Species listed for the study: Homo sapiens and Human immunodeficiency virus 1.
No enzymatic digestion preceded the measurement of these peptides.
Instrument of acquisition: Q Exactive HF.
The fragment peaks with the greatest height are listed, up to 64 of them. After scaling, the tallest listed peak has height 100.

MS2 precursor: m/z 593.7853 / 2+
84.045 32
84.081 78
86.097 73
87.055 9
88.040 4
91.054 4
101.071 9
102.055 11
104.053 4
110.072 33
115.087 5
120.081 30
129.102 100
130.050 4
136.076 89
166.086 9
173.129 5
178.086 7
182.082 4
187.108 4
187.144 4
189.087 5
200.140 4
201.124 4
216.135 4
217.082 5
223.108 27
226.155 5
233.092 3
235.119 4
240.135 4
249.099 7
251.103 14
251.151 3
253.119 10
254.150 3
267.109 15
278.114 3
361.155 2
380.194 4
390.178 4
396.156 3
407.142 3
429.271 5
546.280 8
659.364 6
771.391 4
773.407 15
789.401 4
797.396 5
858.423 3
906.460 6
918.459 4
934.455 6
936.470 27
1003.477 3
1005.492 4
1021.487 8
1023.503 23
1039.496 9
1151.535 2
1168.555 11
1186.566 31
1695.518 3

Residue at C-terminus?
Phenylalanine (F).

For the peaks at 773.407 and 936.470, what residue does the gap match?
The gap is 163.063, which matches tyrosine (Y), residue mass 163.063.

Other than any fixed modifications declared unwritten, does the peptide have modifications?
Nope.

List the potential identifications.
YSYNIRHSF
How sure: confident

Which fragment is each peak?
- imm Y, 136.076
- imm L/I, 86.097
- imm H, 110.072
- p, 1186.566
- imm F, 120.081
- a2, 223.108
- y7, 936.470
- y8, 1023.503
- y6, 773.407
- b2, 251.103
- y2, 253.119
- y1, 166.086
- imm N, 87.055
- y4, 546.280
- b8, 1021.487
- b7, 934.455
- y5, 659.364
- a7, 906.460
- b6, 797.396
- y8-H2O, 1005.492
- y3, 390.178
- y7-H2O, 918.459
- b2-H2O, 233.092
- internal YN, 278.114
- b3-H2O, 396.156
- b8-H2O, 1003.477